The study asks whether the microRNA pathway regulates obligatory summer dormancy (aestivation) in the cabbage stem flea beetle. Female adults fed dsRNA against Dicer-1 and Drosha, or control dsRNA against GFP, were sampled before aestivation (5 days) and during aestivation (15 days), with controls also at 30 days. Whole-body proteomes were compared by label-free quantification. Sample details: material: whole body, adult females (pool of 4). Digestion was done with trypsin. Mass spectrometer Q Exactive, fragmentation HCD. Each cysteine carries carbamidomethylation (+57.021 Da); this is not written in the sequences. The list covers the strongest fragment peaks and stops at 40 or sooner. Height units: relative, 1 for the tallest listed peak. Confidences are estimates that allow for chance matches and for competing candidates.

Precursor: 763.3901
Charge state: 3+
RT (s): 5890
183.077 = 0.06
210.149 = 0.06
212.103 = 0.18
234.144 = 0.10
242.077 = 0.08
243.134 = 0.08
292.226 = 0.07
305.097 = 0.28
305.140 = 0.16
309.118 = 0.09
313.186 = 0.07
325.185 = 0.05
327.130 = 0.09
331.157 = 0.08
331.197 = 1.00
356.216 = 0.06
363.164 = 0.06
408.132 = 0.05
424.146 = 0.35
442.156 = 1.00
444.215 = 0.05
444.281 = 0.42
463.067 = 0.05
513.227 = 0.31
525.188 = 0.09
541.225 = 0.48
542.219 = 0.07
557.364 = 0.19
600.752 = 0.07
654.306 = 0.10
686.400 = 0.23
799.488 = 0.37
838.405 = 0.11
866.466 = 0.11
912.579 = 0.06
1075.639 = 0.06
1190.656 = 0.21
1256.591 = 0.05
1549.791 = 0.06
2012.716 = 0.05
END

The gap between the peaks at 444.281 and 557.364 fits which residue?
The residue matching the gap of 113.083 is leucine or isoleucine (L/I), residue mass 113.084.

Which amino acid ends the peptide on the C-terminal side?
Residue: lysine (K).

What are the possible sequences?
#1 [Gln->pyro-Glu]-QAGSDVLEDSIDYLLELLPSK (prob. 0.99)

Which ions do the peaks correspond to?
y2+ +SK = 234.14 | y3+ +P = 331.20 | y4+ +L = 444.28 | y5+ +L = 557.36 | y6+ +E = 686.40 | y7+ +L = 799.49 | y8+ +L = 912.58 | y9+ +Y = 1075.64 | y10+ +D = 1190.66 | b2+ +[Gln->pyro-Glu]-QA = 183.08 | b4+ +GS = 327.13 | b5+ +D = 442.16 | b6+ +V = 541.23 | b7+ +L = 654.31 | y3-H2O+ = 313.19 | b4-H2O+ = 309.12 | b5-H2O+ = 424.15 | a3+ = 212.10 | a6+ = 513.23 | LE internal = 243.13 | LLE internal = 356.22